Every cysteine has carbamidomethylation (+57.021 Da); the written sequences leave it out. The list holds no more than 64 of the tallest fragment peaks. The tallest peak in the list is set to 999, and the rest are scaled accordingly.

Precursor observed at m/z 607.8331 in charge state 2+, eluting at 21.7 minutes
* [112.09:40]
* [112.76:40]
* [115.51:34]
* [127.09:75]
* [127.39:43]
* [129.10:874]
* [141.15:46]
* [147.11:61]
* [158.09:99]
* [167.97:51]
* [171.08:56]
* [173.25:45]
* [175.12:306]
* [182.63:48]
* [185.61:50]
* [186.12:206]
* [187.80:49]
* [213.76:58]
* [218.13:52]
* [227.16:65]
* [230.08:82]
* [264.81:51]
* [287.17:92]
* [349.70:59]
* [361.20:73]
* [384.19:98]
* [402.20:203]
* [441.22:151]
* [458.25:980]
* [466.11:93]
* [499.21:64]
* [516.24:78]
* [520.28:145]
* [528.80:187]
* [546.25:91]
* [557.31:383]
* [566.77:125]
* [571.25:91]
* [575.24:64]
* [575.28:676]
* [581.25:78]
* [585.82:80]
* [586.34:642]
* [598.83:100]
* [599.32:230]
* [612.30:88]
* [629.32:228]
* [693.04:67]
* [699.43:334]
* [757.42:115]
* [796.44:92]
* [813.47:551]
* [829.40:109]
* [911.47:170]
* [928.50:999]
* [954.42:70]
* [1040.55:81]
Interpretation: TGKDNIKPWR
P(correct): 99%
PTMs: none; Share of listed intensity explained: 67%; Backbone bonds with an ion: 9 of 9; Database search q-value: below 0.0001; Protein match: SusC-like TonB-dependent receptor (Fjoh_4095, A5FCH0); Measured neutral mass: 1213.652 Da
Fragment annotation:
112.09  immonium R-NH3
158.09  y(1)-NH3
175.12  y(1)
186.12  internal GK
230.08  internal DN
287.17  b(3)
361.20  y(2)
384.19  b(4)-H2O
402.20  b(4)
441.22  y(3)-NH3
458.25  y(3)
499.21  b(5)-NH3
516.24  b(5)
520.28  y(8)-NH3++
528.80  y(8)++
557.31  y(9)++
586.34  y(4)
598.83  precursor-H2O++
599.32  precursor-NH3++
612.30  b(6)-NH3
629.32  b(6)
699.43  y(5)
757.42  b(7)
796.44  y(6)-NH3
813.47  y(6)
911.47  y(7)-NH3
928.50  y(7)
1040.55  b(9)

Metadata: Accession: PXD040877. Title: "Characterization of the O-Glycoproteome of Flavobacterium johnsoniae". Sampled organism(s): Flavobacterium johnsoniae UW101. Sample details: strain: UW101; extract: SDS-PAGE gel bands, trypsin digest. The digest was prepared with trypsin. Which instrument? Orbitrap Fusion Lumos.